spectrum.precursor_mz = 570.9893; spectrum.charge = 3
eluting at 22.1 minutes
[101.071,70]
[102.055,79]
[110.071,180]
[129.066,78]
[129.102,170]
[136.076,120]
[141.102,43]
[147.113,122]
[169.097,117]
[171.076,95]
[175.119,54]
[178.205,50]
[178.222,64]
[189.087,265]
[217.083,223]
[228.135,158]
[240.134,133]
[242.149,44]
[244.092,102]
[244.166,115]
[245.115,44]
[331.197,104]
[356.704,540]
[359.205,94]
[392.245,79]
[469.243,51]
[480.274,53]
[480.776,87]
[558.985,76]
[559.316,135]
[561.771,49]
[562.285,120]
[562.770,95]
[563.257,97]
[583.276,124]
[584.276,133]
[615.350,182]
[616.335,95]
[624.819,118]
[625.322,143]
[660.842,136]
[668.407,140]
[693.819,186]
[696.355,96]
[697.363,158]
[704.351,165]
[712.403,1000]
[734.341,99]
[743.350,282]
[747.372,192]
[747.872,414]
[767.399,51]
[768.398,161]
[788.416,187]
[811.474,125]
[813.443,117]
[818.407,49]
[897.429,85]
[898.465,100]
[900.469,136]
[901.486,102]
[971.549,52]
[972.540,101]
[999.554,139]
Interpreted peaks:
* 147.11 = y1
* 244.17 = y2
* 331.20 = y3
* 615.35 = y7
* 813.44 = y9
* 900.47 = y10
* 242.15 = b2
* 712.40 = b6
* 356.70 = b6++
* 811.47 = b7
* 999.55 = b9
* 129.10 = y1-H2O
* 971.55 = a9
* 228.14 = internal-AGV
* 469.24 = internal-PGAGVS
* 101.07 = Imm-Q
* 901.49 = y10 13C
Proposed peptide: IQRVSQVSTPGAGVSPK - 99%
Modified residues: none | Chemical formula: C73H127N23O24 | Error: +2.1 ppm | Share of listed intensity explained: 36% | Bond coverage: 9 of 16 | Precursor neutral mass: 1709.946 Da | Termini: one end was not made by the enzyme | Residues whose order the peaks leave open: I1-Q2, R3-Q6, G11-V14

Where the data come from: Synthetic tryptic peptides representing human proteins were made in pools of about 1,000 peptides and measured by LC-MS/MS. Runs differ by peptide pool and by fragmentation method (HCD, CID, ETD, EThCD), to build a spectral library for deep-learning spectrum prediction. Conditions of this sample: run type: standard; material: synthetic tryptic peptide pool. Note that the data were acquired on Orbitrap Fusion ETD with HCD fragmentation. The peptides are synthetic standards.